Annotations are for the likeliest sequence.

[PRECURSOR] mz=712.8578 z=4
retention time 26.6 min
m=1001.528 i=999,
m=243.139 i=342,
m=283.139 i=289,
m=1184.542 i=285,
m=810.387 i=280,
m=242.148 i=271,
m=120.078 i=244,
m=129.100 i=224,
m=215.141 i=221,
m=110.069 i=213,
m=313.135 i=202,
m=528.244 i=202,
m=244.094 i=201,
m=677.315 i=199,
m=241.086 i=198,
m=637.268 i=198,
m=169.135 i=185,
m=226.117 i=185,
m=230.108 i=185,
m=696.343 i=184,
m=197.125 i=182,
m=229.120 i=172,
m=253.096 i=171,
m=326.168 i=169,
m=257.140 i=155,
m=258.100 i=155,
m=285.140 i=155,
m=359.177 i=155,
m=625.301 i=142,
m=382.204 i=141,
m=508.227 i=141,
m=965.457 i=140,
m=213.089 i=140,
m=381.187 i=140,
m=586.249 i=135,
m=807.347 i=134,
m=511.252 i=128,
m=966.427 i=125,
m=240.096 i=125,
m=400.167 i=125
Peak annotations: {"1001.53": "y9", "283.14": "internal PAN", "810.39": "b7", "120.08": "F immonium", "110.07": "H immonium", "677.32": "y6", "226.12": "b2-H2O", "696.34": "b6", "326.17": "internal PVE", "625.30": "b5", "381.19": "b3"}
Sequence: KDHFPANVQDPVEEQIPVKDQEASK, 90%
PTMs: none
Chemical formula: C124H194N34O43
Calculated monoisotopic mass: 2847.4039 Da
Matched intensity: 37%
Protein: Semen coagulum protein (SVP200, A0A7M1IL81)
Position in protein: 215-239
Organism: Oryctolagus cuniculus
Precursor neutral mass: 2847.402 Da
Order not shown by the fragments: K1-H3, F4-P5, V8-I16, P17-K19, D20-K25

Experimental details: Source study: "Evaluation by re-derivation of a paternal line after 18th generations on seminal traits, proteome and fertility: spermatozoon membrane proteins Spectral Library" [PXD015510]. The analysed material came from Oryctolagus cuniculus cuniculus. The study asks whether 18 generations of selection for daily growth in a paternal rabbit line changed seminal traits, seminal plasma and sperm proteome, and fertility, comparing two groups re-derived from vitrified embryos. This dataset is the spectral library for spermatozoon membrane proteins, built from a pool of all membrane samples. Sample details: strain: paternal line R; material: spermatozoa. Enzyme used for proteolysis: trypsin. Data were collected on TripleTOF 5600.